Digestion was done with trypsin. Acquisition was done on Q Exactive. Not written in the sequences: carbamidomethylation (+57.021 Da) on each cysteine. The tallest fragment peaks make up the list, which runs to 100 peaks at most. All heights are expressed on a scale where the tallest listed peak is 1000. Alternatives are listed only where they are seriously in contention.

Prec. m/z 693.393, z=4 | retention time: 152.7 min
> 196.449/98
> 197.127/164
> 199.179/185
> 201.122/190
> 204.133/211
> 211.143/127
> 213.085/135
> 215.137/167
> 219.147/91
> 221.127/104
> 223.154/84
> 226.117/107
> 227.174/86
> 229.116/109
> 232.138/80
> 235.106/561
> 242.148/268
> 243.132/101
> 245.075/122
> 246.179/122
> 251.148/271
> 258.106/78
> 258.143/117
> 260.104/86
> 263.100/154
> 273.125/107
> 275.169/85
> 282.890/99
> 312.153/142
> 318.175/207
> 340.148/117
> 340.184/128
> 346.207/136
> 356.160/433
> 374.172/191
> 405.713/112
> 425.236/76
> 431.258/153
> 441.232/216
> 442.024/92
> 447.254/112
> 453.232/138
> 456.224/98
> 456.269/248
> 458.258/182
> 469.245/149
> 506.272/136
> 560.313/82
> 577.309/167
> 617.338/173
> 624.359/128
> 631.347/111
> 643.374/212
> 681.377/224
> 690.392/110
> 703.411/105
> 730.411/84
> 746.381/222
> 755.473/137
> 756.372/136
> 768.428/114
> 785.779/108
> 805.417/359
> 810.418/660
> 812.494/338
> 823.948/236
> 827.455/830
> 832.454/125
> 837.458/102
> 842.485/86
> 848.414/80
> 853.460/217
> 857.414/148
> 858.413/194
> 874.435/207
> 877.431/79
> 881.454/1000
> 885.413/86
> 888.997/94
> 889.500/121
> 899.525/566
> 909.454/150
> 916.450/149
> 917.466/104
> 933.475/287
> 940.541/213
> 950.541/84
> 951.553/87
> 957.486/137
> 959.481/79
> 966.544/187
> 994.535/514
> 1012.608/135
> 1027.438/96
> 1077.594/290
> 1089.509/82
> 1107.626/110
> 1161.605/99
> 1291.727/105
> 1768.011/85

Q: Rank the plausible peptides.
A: RWLPAGEALLQMITIHLPSPVTAQK 99%

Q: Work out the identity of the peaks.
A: 881.454 b8 | 827.455 y8 | 810.418 b7 | 994.535 b9 | 1077.594 y10 | 456.269 b3 | 823.948 y15-NH3++ | 681.377 b6 | 853.460 a8 | 441.232 b8++ | 940.541 y9 | 643.374 y6 | 966.544 a9 | 346.207 y3 | 624.359 b5 | 832.454 y15++ | 889.500 y16++ 13C | 258.143 y2-NH3 | 768.428 y14++ | 405.713 b7++ | 447.254 y4 | 1107.626 b10 | 226.117 internal-PAG | 1291.727 y12 | 888.997 y16++ | 275.169 y2 | 730.411 y7 | 258.106 internal-AGE

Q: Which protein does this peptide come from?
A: Elongation factor 2 (EEF2, A0A671WZM7), residues 353 to 377 (not unique: other genes encoding it, 1).

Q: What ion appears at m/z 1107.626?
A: The ion at m/z 1107.626 is b10, corresponding to the first 10 residues (RWLPAGEALL), charge 1+.